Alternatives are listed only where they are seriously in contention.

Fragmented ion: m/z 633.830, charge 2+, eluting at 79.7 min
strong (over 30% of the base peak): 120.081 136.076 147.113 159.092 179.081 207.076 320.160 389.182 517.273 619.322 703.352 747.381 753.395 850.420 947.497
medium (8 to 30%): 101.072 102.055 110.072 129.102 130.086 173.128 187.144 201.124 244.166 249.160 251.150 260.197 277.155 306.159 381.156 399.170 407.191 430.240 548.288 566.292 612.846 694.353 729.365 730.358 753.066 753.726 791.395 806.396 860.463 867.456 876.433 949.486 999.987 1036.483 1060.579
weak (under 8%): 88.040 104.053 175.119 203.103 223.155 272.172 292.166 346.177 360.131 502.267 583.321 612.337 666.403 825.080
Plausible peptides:
1. (+43.01)-YLSIQAC(+57.02)QIK, probability 99%
PTMs: carbamylation on the N-terminus and carbamidomethylation on C7
Molecular formula: C55H91N15O17S
Explained intensity: 53%
Protein: Leucine-rich repeat and calponin homology domain-containing protein 1 (LRCH1, Q9Y2L9)
Protein's organism: Homo sapiens
Assignments: 147.11 y1, 260.20 y2, 548.29 y4, 619.32 y5, 747.38 y6, 860.46 y7, 947.50 y8, 1060.58 y9, 207.08 b1, 320.16 b2, 407.19 b3, 129.10 y1-H2O, 130.09 y1-NH3, 730.36 y6-NH3, 389.18 b3-H2O, 502.27 b4-H2O, 179.08 a1, 292.17 a2, 173.13 int LS-CO, 201.12 int LS, 360.13 int QAC(+57.02), 101.07 immonium Q, 136.08 immonium Y

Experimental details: Organism: Homo sapiens. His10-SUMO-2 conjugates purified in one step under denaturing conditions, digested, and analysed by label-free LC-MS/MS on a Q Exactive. Experimental condition: strain: U2OS; extract: His10-SUMO-2 conjugate purification (denaturing). Protease: trypsin. Frag. method: HCD.